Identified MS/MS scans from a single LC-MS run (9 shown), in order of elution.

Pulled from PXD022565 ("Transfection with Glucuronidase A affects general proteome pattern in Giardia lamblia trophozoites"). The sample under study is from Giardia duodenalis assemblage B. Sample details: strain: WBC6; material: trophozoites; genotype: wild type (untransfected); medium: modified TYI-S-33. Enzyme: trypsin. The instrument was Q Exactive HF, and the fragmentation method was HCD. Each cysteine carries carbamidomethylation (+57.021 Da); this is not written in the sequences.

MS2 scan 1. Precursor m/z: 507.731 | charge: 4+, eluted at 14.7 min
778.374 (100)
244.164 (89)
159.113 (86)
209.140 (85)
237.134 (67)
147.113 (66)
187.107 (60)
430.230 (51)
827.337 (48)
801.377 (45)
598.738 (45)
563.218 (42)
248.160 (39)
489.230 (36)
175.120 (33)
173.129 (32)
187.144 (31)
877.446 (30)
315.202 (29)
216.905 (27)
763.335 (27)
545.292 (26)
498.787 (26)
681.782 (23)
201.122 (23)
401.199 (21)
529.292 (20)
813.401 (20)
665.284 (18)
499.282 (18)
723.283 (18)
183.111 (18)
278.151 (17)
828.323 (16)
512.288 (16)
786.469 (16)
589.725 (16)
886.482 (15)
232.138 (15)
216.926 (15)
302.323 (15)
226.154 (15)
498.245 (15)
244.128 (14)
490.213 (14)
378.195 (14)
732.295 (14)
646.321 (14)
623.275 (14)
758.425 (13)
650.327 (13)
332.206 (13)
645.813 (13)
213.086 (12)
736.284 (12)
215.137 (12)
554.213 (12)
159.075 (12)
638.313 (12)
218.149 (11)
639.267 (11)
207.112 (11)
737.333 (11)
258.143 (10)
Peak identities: y2 244.16, y1 147.11, y4 430.23, b11-H2O(2+) 598.74, b10-H2O(2+) 563.22, y3 315.20, y5 529.29, y2-H2O 226.15, int SVG 244.13, b7-H2O 736.28, b6 639.27
Assignment: ESVGEHDHHDAPSTVDAPK
How sure: high, 90%
Mods: none
Monoisotopic mass: 2026.8981 Da
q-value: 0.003
Neutral mass: 2026.895 Da
Order not shown by the fragments: E1-H6, D7-T14

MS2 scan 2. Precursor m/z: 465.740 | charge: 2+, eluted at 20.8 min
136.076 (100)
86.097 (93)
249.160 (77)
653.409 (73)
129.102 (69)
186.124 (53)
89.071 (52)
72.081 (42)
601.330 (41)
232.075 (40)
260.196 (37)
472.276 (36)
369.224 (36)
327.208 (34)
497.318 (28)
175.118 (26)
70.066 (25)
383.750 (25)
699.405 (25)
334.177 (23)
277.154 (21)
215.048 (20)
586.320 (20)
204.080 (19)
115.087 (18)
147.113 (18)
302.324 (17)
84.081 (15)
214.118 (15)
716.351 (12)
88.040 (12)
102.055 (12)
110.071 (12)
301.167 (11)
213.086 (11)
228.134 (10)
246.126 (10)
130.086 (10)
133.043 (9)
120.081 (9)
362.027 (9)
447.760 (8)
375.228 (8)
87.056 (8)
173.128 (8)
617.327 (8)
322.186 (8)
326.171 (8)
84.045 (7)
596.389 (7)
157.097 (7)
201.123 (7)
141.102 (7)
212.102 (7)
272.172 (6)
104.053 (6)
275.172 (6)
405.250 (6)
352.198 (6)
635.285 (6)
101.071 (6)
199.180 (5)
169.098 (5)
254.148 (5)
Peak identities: immonium L/I 86.10, y1-H2O 129.10, b2 232.08, y2 260.20, y4 472.28, immonium P 70.07, y6 699.41, y5 586.32, a2 204.08, y1 147.11, immonium K-NH3 84.08, immonium D 88.04, y1-NH3 130.09, immonium C(cam) 133.04, y3 375.23, immonium N 87.06, int PDL 326.17
Assignment: ACLNPDLK
How sure: very high, 99%
Mods: only the fixed ones
Monoisotopic mass: 929.4641 Da
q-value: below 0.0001
Neutral mass: 929.465 Da
Order not shown by the fragments: A1-C2

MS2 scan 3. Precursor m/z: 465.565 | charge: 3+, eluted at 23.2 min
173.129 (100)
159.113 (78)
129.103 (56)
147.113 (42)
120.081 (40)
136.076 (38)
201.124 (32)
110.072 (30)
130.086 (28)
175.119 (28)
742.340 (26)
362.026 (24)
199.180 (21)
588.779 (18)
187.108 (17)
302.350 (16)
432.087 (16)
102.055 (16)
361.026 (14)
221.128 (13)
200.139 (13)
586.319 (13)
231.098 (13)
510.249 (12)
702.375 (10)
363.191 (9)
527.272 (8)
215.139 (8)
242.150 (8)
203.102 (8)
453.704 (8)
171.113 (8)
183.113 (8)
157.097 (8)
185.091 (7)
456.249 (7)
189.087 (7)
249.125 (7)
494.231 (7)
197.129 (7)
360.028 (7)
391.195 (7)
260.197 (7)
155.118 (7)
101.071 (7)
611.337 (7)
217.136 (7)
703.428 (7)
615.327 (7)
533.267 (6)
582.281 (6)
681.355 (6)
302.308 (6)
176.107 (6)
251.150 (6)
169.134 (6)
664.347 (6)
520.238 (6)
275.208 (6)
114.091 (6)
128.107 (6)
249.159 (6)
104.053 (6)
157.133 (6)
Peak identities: a2 173.13, y1-H2O 129.10, y1 147.11, immonium Y 136.08, b2 201.12, immonium H 110.07, y1-NH3 130.09, y10-H2O(2+) 588.78, immonium E 102.06, b2-H2O 183.11, y2 260.20, y5 611.34, y9(2+) 533.27
Assignment: SIESETHSYTLK
How sure: high, 90%
Mods: none
Monoisotopic mass: 1393.6725 Da
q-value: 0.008
Neutral mass: 1393.673 Da
Order not shown by the fragments: S1-I2, S4-H7, S8-T10

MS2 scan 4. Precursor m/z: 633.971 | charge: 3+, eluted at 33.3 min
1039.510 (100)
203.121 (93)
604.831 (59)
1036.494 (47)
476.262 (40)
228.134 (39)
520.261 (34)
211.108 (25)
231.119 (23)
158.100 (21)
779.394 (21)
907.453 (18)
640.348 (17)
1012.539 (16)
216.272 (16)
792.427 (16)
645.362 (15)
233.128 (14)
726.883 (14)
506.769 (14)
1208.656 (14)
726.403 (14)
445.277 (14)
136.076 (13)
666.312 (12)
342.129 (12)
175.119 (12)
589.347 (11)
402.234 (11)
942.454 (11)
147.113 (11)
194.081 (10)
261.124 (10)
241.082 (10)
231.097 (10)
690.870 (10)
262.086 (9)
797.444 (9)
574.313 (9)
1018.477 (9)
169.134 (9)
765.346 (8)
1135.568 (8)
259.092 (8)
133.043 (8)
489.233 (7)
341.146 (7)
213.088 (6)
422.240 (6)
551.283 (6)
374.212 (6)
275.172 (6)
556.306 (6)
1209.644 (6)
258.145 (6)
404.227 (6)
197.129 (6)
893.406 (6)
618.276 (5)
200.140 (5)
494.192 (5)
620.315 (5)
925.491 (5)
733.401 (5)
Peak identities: y11(2+) 604.83, y4 476.26, y12(2+) 640.35, y9 1012.54, y9(2+) 506.77, y11 1208.66, y6 726.40, b3-H2O 342.13, y1 175.12, y5 589.35, b2-H2O 241.08, a2 231.10, y13(2+) 690.87, y7 797.44, b2 259.09, immonium C(cam) 133.04, y10(2+) 556.31, int PVSQAH 620.32, y8 925.49
Assignment: EETCTAPVSQAHLPGFR
How sure: very high, 99%
Mods: only the fixed ones
Monoisotopic mass: 1898.8945 Da
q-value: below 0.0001
Neutral mass: 1898.891 Da
Order not shown by the fragments: T3-C4, P14-F16
Probable co-eluting peptide: MVEDFAEGLQK (2+), giving y1 147.11, y2 275.17, y4 445.28, y7 792.43, y8 907.45, y9 1036.49, y10 1135.57

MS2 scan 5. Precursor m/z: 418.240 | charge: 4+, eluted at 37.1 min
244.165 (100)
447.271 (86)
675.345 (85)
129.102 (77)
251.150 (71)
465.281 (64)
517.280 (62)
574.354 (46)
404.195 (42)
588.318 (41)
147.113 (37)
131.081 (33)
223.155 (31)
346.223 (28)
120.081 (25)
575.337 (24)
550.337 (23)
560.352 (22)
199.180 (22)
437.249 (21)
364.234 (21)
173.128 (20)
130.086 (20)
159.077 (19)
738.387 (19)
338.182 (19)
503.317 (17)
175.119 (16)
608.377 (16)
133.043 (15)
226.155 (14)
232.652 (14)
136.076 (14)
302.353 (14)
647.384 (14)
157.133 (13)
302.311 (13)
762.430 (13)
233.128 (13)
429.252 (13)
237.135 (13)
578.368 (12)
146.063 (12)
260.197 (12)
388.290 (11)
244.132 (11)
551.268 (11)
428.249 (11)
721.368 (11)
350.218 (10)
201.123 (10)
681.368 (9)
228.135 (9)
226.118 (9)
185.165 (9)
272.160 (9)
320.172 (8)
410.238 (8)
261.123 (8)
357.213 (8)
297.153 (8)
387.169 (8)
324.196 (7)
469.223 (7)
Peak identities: y1-H2O 129.10, y5 574.35, y1 147.11, y1-NH3 130.09, y4 503.32, y7 762.43, y2 260.20, y3 388.29, b6 681.37, b4 469.22
Assignment: MSIHVLLNSTADKIK
How sure: high, 90%
Mods: none
Monoisotopic mass: 1668.9233 Da
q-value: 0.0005
Neutral mass: 1668.931 Da
Order not shown by the fragments: M1-H4, V5-L6, L7-N8, S9-T10
Probable co-eluting peptide: HLLTISALCPK (3+), giving y2 244.17, b2 251.15, b3 364.23, y3 404.20, b4 465.28, y4 517.28, b5 578.37, y5 588.32, y6 675.35

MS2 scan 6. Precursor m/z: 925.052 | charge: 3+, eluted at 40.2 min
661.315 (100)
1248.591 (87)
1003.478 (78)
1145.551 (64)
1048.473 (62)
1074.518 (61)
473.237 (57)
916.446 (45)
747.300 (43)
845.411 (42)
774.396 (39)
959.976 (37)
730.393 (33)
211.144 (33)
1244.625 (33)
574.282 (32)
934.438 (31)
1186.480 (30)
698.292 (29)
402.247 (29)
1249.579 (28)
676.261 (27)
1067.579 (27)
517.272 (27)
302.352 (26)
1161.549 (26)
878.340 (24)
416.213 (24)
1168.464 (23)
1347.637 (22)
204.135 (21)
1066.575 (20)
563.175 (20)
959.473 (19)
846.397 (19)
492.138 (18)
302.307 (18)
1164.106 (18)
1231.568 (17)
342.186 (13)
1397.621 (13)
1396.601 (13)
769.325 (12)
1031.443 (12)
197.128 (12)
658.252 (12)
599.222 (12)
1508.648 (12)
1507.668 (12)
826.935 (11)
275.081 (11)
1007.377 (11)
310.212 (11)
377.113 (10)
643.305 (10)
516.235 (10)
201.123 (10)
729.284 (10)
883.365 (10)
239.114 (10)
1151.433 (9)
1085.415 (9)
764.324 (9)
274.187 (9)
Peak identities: y7 661.32, y12 1248.59, y10 1048.47, y5 473.24, b7 747.30, y8 774.40, y6 574.28, y9 934.44, b6 676.26, y11 1161.55, b8 878.34, y4 416.21, y13 1347.64, y2 204.14, b5 563.18, b4 492.14, y12-NH3 1231.57, y10-NH3 1031.44, b6-H2O 658.25, y14 1507.67, int NC 275.08, b9 1007.38, b3 377.11, y7-H2O 643.31, y10-NH3(2+) 516.24, int SL 201.12, b7-H2O 729.28
Assignment: CSEDALAMEDGSCVSLNCISTGPDGK
How sure: very high, 99%
Mods: only the fixed ones
Monoisotopic mass: 2772.1347 Da
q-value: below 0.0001
Neutral mass: 2772.134 Da
Order not shown by the fragments: C1-E3, D10-S12, P23-D24, G25-K26

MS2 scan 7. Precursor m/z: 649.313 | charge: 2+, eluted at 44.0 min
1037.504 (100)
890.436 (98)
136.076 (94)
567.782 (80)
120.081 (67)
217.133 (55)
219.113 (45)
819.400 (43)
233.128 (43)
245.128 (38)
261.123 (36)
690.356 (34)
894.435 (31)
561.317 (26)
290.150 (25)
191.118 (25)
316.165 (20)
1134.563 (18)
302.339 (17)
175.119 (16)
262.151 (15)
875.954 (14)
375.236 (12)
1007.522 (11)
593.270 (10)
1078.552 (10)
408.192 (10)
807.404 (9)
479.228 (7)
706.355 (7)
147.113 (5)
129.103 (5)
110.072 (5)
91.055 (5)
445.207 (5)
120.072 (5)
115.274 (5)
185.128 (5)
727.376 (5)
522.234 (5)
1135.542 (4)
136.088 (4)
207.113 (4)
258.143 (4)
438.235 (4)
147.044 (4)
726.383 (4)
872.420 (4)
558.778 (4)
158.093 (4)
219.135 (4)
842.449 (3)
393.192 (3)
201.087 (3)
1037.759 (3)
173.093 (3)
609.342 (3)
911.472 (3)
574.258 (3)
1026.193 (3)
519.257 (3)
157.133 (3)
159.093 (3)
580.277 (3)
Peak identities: y8 1037.50, y7 890.44, immonium Y 136.08, y9(2+) 567.78, immonium F 120.08, int PF-CO 217.13, y6 819.40, a2 233.13, int PF 245.13, b2 261.12, y5 690.36, y4 561.32, int PFA 316.17, y9 1134.56, y1 175.12, y2 262.15, y3 375.24, b3 408.19, b4 479.23, int PFAE 445.21, y7-H2O 872.42, y9-H2O(2+) 558.78, y1-NH3 158.09, int AE 201.09, int AE-CO 173.09, y8(2+) 519.26, immonium W 159.09
Assignment: YPFAEEWLSR
How sure: very high, 99%
Mods: none
Monoisotopic mass: 1296.6139 Da
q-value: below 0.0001
Neutral mass: 1296.611 Da
Order not shown by the fragments: none
Probable co-eluting peptide: FAAISTLAEMSR (2+), giving b2 219.11, b3 290.15, y3 393.19, y4 522.23, y5 593.27, y6 706.36, y7 807.40, y8 894.44, y9 1007.52, y10 1078.55

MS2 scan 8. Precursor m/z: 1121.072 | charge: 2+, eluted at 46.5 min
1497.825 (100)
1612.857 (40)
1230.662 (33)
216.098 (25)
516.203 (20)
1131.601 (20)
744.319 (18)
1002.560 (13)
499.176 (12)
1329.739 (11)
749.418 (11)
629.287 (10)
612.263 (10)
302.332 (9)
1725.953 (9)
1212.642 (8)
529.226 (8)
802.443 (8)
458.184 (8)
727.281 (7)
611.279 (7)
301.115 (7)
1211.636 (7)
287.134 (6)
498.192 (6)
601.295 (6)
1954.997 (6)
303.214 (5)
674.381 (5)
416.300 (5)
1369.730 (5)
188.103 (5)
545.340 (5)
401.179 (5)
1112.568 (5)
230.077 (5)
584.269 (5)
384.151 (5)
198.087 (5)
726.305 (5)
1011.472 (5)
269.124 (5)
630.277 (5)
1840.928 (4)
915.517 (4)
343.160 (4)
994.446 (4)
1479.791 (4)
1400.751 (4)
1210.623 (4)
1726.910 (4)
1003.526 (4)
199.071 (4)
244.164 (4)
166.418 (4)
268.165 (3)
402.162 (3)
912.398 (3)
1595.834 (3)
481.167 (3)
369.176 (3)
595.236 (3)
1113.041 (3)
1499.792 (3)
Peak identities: y13 1497.83, y14 1612.86, y10 1230.66, b2 216.10, b5 516.20, y9 1131.60, b7 744.32, y8 1002.56, b5-NH3 499.18, y11 1329.74, y13(2+) 749.42, b6 629.29, b6-NH3 612.26, y15 1725.95, y10-H2O 1212.64, y6 802.44, int NDID 458.18, b7-NH3 727.28, b6-H2O 611.28, int AND 301.12, b3 287.13, b5-H2O 498.19, a6 601.30, y17 1955.00, y2 303.21, y5 674.38, y3 416.30, a2 188.10, y4 545.34, b4 401.18, precursor-NH3(2+) 1112.57, int ND 230.08, b4-NH3 384.15, b2-H2O 198.09, b7-H2O 726.31, b10 1011.47, b3-H2O 269.12, y7 915.52, int NDI 343.16, b10-NH3 994.45, y13-H2O 1479.79, y12 1400.75, b2-NH3 199.07, int PAV 268.17, int TAND 402.16, b9 912.40, y14-NH3 1595.83
Assignment: NTANDIDPAVVESLQEELRK
How sure: very high, 99%
Mods: none
Monoisotopic mass: 2240.1285 Da
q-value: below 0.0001
Neutral mass: 2240.129 Da
Order not shown by the fragments: N1-T2, R19-K20

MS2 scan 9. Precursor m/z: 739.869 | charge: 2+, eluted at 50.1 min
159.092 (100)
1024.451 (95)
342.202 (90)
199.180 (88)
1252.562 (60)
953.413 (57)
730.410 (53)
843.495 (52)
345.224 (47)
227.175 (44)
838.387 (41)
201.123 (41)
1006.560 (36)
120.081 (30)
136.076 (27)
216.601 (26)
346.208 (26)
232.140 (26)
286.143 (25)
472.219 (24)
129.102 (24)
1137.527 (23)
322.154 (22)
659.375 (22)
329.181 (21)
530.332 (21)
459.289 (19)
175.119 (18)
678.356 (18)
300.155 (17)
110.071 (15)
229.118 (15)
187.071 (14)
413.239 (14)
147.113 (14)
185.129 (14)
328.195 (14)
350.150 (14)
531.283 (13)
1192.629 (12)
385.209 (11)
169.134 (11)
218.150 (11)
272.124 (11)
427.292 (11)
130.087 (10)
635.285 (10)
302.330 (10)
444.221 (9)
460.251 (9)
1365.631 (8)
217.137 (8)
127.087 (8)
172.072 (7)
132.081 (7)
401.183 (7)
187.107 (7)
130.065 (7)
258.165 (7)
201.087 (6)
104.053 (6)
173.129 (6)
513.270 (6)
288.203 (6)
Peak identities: y9 1024.45, b3 342.20, a2 199.18, y11 1252.56, y8 953.41, y3 345.22, b2 227.18, y7 838.39, int LD-CO 201.12, immonium F 120.08, y2 232.14, y10 1137.53, y1 175.12, y6 678.36, int DIA 300.16, int LD 229.12, int AD 187.07, int LDIA 413.24, int IA 185.13, y3-NH3 328.20, y5 531.28, y4 460.25
Assignment: ILDIADCFADIGR
How sure: very high, 99%
Mods: only the fixed ones
Monoisotopic mass: 1477.7235 Da
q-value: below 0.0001
Neutral mass: 1477.723 Da
Order not shown by the fragments: none